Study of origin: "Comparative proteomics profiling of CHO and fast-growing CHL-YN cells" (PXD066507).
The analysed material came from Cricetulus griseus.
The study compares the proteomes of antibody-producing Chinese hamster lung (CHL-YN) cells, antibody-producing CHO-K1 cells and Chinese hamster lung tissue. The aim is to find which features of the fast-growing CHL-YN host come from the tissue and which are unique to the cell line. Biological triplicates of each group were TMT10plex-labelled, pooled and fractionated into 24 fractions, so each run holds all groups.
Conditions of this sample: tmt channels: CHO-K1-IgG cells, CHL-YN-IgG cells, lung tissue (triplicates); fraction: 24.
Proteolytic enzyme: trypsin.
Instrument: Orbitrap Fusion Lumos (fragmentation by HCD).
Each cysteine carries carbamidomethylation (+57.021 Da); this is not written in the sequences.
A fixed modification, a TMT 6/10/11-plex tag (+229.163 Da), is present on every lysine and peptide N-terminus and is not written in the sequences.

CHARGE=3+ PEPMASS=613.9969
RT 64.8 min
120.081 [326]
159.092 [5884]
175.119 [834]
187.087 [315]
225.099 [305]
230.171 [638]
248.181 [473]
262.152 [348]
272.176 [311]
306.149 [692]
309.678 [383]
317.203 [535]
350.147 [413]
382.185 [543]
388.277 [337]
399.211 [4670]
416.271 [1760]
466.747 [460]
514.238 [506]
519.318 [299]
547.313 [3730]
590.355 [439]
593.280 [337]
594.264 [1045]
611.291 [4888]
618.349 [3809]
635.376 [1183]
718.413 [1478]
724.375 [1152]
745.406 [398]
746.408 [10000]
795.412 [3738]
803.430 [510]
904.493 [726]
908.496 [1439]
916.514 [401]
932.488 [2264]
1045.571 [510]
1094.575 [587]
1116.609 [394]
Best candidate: SVMAQWLAIPDHSR
Assignment confidence: near certain, 99%
Close rivals: none in contention
Chemical formula: C79[13C]4H131N22[15N]O22S
Calculated mass: 1838.9664 Da
Precursor mass error: +1.3 ppm
Share of listed intensity explained: 92%
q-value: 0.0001
Peak labels:
120.081 [326] ?
159.092 [5884] W immonium
175.119 [834] y1
187.087 [315] ?
225.099 [305] int. HS
230.171 [638] cleaved tag
248.181 [473] ?
262.152 [348] y2
272.176 [311] ?
306.149 [692] y5²⁺
309.678 [383] ?
317.203 [535] b1
350.147 [413] int. PDH
382.185 [543] y3-NH3
388.277 [337] a2
399.211 [4670] y3
416.271 [1760] b2
466.747 [460] ?
514.238 [506] y4
519.318 [299] a3
547.313 [3730] b3
590.355 [439] a4
593.280 [337] y5-H2O
594.264 [1045] y5-NH3
611.291 [4888] y5
618.349 [3809] b4
635.376 [1183] ?
718.413 [1478] a5
724.375 [1152] y6
745.406 [398] ?
746.408 [10000] b5
795.412 [3738] y7
803.430 [510] ?
904.493 [726] a6
908.496 [1439] y8
916.514 [401] ?
932.488 [2264] b6
1045.571 [510] b7
1094.575 [587] y9
1116.609 [394] b8